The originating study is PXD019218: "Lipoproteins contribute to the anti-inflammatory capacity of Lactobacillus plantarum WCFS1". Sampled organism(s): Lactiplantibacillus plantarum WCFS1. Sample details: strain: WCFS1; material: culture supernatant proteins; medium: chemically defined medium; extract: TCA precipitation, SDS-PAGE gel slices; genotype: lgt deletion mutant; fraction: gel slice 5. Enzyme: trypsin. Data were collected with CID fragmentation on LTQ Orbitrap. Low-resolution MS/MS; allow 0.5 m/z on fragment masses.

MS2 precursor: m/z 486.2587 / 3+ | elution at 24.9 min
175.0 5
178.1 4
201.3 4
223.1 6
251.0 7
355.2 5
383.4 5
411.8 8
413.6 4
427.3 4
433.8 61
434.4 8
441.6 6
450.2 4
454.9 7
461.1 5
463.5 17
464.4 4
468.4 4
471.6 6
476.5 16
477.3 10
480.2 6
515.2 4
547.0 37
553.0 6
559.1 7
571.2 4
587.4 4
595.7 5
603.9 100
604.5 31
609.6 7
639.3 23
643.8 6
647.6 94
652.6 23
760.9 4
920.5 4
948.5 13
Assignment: YSNLIGVTDYRR, confident, 99%
Modified residues: none
Chemical formula: C64H101N19O20
Monoisotopic mass: 1455.7470 Da
Precursor error: +5.0 ppm
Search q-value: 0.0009
Species: Lactiplantibacillus plantarum
Residues whose order the peaks leave open: G6-R12
Annotated peaks:
175.0 5 unassigned
178.1 4 unassigned
201.3 4 unassigned
223.1 6 a2
251.0 7 b2
355.2 5 unassigned
383.4 5 unassigned
411.8 8 unassigned
413.6 4 unassigned
427.3 4 unassigned
433.8 61 y7 2+
434.4 8 unassigned
441.6 6 unassigned
450.2 4 unassigned
454.9 7 unassigned
461.1 5 unassigned
463.5 17 unassigned
464.4 4 unassigned
468.4 4 unassigned
471.6 6 unassigned
476.5 16 unassigned
477.3 10 unassigned
480.2 6 unassigned
515.2 4 unassigned
547.0 37 y9 2+
553.0 6 unassigned
559.1 7 unassigned
571.2 4 unassigned
587.4 4 unassigned
595.7 5 unassigned
603.9 100 y10 2+
604.5 31 unassigned
609.6 7 unassigned
639.3 23 unassigned
643.8 6 unassigned
647.6 94 y11 2+
652.6 23 unassigned
760.9 4 unassigned
920.5 4 unassigned
948.5 13 unassigned